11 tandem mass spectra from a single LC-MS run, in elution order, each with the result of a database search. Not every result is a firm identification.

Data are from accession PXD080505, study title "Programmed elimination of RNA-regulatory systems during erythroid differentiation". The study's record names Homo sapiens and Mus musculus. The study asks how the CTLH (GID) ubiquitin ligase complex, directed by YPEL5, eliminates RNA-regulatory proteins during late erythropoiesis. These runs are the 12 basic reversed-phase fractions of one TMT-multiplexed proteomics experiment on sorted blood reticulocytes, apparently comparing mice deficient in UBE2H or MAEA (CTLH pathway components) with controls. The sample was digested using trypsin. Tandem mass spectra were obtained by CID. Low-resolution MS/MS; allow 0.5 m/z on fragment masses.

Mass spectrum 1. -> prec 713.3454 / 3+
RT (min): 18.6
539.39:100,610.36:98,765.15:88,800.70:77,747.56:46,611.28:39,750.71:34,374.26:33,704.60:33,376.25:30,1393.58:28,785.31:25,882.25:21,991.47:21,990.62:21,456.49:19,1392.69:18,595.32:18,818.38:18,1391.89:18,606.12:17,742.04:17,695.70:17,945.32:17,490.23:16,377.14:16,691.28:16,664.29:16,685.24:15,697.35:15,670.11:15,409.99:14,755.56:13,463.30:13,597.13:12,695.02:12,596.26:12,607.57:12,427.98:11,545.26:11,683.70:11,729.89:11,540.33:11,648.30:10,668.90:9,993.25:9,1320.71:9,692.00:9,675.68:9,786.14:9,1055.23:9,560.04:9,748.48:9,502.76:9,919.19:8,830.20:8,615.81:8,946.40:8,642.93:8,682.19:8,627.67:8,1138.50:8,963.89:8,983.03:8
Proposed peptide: (+229.16)-AGYTYC(+57.02)GSC(+57.02)AAHAYK(+229.16)
Probability: 0.99
Lower-ranked matches: nothing close
Cleavages seen: 8 of 14 | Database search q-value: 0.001 | Cleavage: one end was not made by the enzyme
Identified fragments:
- y_4^2, 374.26
- y_1, 376.25
- y_5^2, 409.99
- y_2, 539.39
- y_2 isotope, 540.33
- b_8^2, 545.26
- y_3, 610.36
- y_3 isotope, 611.28
- y_4, 747.56
- y_4 isotope, 748.48
- b_12^2, 765.15
- b_5, 785.31
- b_5 isotope, 786.14
- b_13^2, 800.70
- y_5, 818.38
- b_6, 945.32
- b_6 isotope, 946.40
- b_10, 1320.71

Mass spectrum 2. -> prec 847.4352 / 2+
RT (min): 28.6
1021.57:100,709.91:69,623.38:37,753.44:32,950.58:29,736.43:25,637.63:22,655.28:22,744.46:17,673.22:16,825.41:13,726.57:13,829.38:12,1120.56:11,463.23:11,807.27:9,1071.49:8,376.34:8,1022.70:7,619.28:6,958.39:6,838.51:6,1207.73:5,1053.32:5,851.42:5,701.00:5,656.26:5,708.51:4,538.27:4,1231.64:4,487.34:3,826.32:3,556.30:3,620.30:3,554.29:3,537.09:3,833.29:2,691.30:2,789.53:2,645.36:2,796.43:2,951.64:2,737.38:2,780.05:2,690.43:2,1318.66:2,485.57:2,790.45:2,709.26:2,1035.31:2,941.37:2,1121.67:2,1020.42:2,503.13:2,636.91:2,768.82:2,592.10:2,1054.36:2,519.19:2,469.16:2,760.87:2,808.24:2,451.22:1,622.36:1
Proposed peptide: TSSPNSVAVDIC(+57.02)SK(+229.16)
Probability: 0.99
Lower-ranked matches: nothing close
Cleavages seen: 11 of 13 | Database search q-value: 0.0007
Identified fragments:
- y_1, 376.34
- y_2, 463.23
- b_5, 487.34
- b_6-H2O, 556.30
- y_3, 623.38
- a_7, 645.36
- b_7-H2O, 655.28
- b_7, 673.22
- y_11^2, 709.91
- y_4, 736.43
- y_4 isotope, 737.38
- b_8, 744.46
- y_12^2, 753.44
- b_9-H2O, 825.41
- parent-H2O^2, 838.51
- y_5, 851.42
- y_6, 950.58
- y_6 isotope, 951.64
- b_10, 958.39
- y_7, 1021.57
- y_7 isotope, 1022.70
- b_11, 1071.49
- y_8, 1120.56
- y_8 isotope, 1121.67
- y_9, 1207.73
- b_12, 1231.64

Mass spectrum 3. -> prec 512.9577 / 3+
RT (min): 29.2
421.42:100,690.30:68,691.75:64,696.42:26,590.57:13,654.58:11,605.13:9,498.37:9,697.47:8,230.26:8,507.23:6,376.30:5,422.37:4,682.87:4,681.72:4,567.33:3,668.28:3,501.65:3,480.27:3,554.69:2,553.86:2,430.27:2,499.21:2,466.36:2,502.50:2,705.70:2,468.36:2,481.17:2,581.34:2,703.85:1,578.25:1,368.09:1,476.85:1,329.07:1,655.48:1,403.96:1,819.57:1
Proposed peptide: (+229.16)-VTHELQAMK(+229.16) plus a sodium ion in place of a proton (+21.982 Da), site not determined
Probability: 0.40
Lower-ranked matches: something unlisted - 0.60
Identified fragments:
- y_1, 376.30
- b_6^2, 480.27
- b_3, 567.33
- y_8^2, 605.13

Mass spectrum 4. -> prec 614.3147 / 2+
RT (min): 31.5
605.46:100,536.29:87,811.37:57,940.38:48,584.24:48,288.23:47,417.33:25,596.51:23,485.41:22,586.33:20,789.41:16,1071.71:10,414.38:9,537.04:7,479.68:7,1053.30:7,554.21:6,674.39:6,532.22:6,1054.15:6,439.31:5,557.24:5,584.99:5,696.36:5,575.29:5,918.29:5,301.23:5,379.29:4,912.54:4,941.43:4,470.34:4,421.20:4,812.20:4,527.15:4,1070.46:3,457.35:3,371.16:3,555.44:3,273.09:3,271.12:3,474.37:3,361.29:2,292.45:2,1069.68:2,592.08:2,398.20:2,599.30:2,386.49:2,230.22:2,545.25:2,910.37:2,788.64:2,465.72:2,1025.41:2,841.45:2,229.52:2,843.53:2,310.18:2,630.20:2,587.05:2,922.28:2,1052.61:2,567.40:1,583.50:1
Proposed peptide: (+229.16)-MLAEDELR, carrying a sodium ion in place of a proton (+21.982 Da) at an undetermined site
Probability: 0.90
Lower-ranked matches: nothing close
Identified fragments:
- y_2-NH3, 271.12
- y_2, 288.23
- b_1, 361.29
- y_3, 417.33
- b_2, 474.37
- y_4, 554.21
- parent-H2O^2, 605.46
- b_4, 674.39
- b_5, 811.37
- b_5 isotope, 812.20
- b_6, 940.38
- b_6 isotope, 941.43

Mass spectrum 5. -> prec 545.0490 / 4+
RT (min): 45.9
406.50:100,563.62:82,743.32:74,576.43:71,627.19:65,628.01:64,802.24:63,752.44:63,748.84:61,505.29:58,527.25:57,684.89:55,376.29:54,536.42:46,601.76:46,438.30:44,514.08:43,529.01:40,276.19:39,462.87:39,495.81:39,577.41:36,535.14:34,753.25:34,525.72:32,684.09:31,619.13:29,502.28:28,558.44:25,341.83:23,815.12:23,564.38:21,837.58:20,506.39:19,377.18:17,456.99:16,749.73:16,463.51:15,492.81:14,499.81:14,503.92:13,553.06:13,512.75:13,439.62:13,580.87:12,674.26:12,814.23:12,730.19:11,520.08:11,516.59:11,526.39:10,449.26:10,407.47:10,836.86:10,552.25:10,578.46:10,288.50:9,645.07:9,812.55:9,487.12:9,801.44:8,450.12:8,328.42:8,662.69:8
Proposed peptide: unknown

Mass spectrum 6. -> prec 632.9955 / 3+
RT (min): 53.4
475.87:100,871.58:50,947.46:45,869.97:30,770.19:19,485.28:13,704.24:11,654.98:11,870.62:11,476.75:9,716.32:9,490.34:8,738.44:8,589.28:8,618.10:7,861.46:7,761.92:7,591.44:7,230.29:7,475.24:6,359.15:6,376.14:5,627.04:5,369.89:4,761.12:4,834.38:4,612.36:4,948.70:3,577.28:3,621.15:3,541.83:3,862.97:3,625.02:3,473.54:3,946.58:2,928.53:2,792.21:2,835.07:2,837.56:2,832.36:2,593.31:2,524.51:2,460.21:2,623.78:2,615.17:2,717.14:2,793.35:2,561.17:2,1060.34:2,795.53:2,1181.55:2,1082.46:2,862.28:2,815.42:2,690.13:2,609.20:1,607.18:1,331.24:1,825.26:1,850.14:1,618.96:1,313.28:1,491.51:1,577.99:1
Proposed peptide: (+229.16)-ETEGWDIVPENK(+229.16) + a sodium ion in place of a proton (+21.982 Da) (site open)
Probability: 0.90
Lower-ranked matches: nothing close
Identified fragments:
- b_1, 359.15
- y_4^2, 369.89
- y_1, 376.14
- y_6^2, 475.87
- y_2, 490.34
- y_2 isotope, 491.51
- b_3, 589.28
- y_9^2, 654.98
- b_10^2, 704.24
- y_4, 738.44
- y_11^2, 770.19
- b_5, 832.36
- y_5, 837.56
- b_6, 947.46

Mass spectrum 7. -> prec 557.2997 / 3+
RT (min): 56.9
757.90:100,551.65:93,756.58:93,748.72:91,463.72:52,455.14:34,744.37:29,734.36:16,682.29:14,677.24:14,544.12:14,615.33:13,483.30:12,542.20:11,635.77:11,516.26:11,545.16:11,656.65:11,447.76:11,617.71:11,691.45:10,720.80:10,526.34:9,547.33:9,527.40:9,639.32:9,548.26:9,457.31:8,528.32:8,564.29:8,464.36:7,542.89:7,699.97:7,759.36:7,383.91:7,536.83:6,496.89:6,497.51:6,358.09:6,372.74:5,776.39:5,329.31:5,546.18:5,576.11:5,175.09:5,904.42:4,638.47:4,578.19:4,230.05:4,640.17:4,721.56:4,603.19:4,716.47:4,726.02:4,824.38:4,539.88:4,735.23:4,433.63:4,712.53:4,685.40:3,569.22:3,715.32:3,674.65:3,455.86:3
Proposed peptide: (+229.16)-GAVSAEQVIAGFNR, carrying a sodium ion in place of a proton (+21.982 Da) at an undetermined site
Probability: 0.90
Lower-ranked matches: nothing close
Identified fragments:
- y_1, 175.09
- b_2, 358.09
- b_7^2, 447.76
- b_3, 457.31
- a_4, 516.26
- b_4-H2O, 526.34
- b_4, 544.12
- y_5, 564.29
- b_5, 615.33
- b_11^2, 617.71
- y_12^2, 656.65
- y_6, 677.24
- b_12-H2O^2, 682.29
- b_12^2, 691.45
- b_13^2, 748.72
- y_7, 776.39
- y_8, 904.42

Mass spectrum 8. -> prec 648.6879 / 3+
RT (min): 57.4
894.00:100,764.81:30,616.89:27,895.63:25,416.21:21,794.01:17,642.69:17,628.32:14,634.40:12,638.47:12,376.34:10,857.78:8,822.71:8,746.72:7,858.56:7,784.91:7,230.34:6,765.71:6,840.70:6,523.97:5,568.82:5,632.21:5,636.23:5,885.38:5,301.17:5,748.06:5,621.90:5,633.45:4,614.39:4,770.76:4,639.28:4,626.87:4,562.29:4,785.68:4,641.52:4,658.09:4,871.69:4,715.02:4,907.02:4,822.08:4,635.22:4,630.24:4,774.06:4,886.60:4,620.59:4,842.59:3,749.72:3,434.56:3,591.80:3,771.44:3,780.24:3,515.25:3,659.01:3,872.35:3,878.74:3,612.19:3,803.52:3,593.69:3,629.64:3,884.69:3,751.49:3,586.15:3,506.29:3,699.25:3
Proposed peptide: unknown

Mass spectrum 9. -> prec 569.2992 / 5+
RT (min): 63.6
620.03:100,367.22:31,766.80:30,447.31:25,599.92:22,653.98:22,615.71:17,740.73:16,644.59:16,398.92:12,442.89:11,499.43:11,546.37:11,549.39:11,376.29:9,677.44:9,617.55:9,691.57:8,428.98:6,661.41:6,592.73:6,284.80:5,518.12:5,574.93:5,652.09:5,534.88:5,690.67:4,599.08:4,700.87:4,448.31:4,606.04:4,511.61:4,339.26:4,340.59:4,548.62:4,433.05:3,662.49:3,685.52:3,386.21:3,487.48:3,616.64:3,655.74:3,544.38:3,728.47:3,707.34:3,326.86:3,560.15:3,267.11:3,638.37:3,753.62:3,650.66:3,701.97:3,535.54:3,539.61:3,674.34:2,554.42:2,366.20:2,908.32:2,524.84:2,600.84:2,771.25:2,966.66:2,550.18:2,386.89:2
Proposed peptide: none found

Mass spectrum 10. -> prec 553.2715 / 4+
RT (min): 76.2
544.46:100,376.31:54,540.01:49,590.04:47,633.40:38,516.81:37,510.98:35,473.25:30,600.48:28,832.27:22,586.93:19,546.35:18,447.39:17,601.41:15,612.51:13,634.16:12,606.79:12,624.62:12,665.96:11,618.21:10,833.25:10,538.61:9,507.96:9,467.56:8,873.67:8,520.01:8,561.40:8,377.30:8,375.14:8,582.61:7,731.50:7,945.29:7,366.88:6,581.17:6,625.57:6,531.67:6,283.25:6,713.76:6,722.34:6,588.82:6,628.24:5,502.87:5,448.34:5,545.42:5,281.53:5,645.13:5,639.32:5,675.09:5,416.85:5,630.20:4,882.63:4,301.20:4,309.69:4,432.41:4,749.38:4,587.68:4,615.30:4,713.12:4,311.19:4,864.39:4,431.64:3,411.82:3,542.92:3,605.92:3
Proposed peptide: YFDSFGDLSSASAIMGNAK(+229.16)
Probability: 0.99
Lower-ranked matches: nothing close
Cleavages seen: 12 of 18 | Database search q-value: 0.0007
Identified fragments:
- b_2, 311.19
- y_1, 376.31
- y_1 isotope, 377.30
- y_2, 447.39
- y_2 isotope, 448.34
- y_7^2, 467.56
- b_8^2, 473.25
- b_9-H2O^2, 507.96
- y_8^2, 510.98
- b_9^2, 516.81
- y_9^2, 546.35
- y_3, 561.40
- b_11-H2O^2, 586.93
- y_10^2, 590.04
- y_4-H2O, 600.48
- y_4-H2O isotope, 601.41
- y_4, 618.21
- y_11^2, 633.40
- b_13-H2O^2, 665.96
- y_5, 749.38
- b_7, 832.27
- b_7 isotope, 833.25
- b_17-H2O^2, 873.67
- b_8, 945.29

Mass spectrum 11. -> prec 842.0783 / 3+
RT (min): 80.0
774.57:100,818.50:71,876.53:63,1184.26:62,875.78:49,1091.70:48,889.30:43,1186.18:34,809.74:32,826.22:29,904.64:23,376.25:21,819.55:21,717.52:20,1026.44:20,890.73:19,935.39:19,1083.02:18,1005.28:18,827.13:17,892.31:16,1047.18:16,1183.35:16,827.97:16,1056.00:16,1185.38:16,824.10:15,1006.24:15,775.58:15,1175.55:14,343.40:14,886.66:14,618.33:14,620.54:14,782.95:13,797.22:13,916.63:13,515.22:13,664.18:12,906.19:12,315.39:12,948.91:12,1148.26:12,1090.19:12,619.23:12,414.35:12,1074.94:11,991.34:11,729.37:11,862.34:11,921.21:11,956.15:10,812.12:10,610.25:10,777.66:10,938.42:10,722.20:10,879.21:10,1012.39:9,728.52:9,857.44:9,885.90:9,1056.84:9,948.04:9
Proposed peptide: (+229.16)-LATGSDDNC(+57.02)AAFFEGPPFK(+229.16) plus a sodium ion in place of a proton (+21.982 Da), site not determined
Probability: 0.90
Lower-ranked matches: nothing close
Identified fragments:
- a_1, 315.39
- b_1, 343.40
- y_1, 376.25
- b_2, 414.35
- b_3, 515.22
- y_3, 620.54
- y_4, 717.52
- y_5, 774.57
- y_5 isotope, 775.58
- y_12^2, 818.50
- y_13^2 or b_14^2, 875.78
- b_7, 889.30
- b_15^2, 904.64
- y_17^2, 1056.00
- b_18^2, 1074.94
- y_18^2, 1091.70